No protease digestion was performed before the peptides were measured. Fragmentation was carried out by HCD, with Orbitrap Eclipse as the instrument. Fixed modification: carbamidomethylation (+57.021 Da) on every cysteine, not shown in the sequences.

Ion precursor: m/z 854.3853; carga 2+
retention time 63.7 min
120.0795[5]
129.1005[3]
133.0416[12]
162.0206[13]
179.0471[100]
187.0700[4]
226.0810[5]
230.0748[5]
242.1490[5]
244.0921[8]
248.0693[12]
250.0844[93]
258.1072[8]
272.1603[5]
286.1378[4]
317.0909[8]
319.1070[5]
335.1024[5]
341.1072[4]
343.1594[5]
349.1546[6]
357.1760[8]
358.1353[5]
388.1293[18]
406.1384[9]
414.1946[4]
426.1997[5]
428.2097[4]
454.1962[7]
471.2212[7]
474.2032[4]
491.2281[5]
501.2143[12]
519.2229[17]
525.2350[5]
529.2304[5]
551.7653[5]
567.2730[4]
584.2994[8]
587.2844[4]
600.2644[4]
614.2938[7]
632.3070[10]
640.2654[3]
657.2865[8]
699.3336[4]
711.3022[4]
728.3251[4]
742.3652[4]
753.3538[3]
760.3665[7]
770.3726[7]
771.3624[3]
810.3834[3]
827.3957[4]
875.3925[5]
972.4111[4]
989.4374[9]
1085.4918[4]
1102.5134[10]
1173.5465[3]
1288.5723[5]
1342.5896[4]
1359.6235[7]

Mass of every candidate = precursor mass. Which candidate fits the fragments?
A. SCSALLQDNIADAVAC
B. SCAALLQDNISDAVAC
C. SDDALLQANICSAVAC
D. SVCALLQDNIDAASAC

Candidate A.

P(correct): 99%
Interpreted peaks: 179.0471 is y1; 250.0844 is y2; 349.1546 is y3; 248.0693 is b2; 335.1024 is b3; 406.1384 is b4; 519.2229 is b5; 632.3070 is b6; 760.3665 is b7; 875.3925 is b8; 989.4374 is b9; 1102.5134 is b10; 1173.5465 is b11; 1288.5723 is b12; 1359.6235 is b13; 317.0909 is b3-H2O; 388.1293 is b4-H2O; 501.2143 is b5-H2O; 614.2938 is b6-H2O; 742.3652 is b7-H2O; 972.4111 is b9-NH3; 1085.4918 is b10-NH3; 1342.5896 is b13-NH3; 491.2281 is a5; 187.0700 is internal AD; 230.0748 is internal DN; 242.1490 is internal LQ; 244.0921 is internal QD; 258.1072 is internal ADA; 272.1603 is internal SAL; 286.1378 is internal DAV; 319.1070 is internal CSA; 343.1594 is internal DNI; 357.1760 is internal LQD; 358.1353 is internal QDN; 471.2212 is internal LQDN; 133.0416 is immonium C(cam)